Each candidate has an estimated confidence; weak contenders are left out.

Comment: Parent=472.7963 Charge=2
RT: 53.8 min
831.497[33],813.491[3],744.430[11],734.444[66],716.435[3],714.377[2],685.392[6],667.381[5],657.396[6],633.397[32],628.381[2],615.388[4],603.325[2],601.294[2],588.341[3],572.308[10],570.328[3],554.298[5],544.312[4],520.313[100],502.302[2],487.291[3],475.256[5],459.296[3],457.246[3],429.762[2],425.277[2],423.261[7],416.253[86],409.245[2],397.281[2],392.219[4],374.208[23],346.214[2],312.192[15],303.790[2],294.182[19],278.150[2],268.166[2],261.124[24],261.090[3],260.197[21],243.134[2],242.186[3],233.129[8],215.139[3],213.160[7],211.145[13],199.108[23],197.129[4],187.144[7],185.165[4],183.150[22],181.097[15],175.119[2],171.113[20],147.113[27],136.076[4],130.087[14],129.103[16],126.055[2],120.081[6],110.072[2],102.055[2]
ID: LPTLPYLK (prob. 0.99)
Modifications: none
Explained intensity: 88%
Neutral mass: 943.578 Da
Cleavage: one end was not made by the enzyme
Order taken from the database: none
Peak labels: y1-H2O 129.10, y1-NH3 130.09, Imm-Y 136.08, y1 147.11, int(PT-CO) 171.11, int(PT-H2O) 181.10, a2 183.15, int(TL-CO) 187.14, int(TL-H2O) 197.13, int(PT) 199.11, b2 211.15, int(TL) 215.14, int(PY-CO) 233.13, y2-H2O 242.19, y2 260.20, int(PY) 261.12, b3-H2O 294.18, b3 312.19, int(LPY) 374.21, a4 397.28, int(PTLP) 409.25, y7(2+) 416.25, y3 423.26, b4 425.28, int(TLPY) 475.26, int(LPYL) 487.29, y4-H2O 502.30, y4 520.31, int(PTLPY) 572.31, y5 633.40, a6 657.40, b6-H2O 667.38, b6 685.39, y6-H2O 716.44, y6 734.44, y7-H2O 813.49, y7 831.50

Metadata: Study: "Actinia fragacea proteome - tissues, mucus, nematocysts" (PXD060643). Taxonomy: Actinia fragacea. Recorded for this sample: extract: SDT buffer protein extract, trypsin digest. Cleaved with trypsin. Measured on Q Exactive HF (HCD).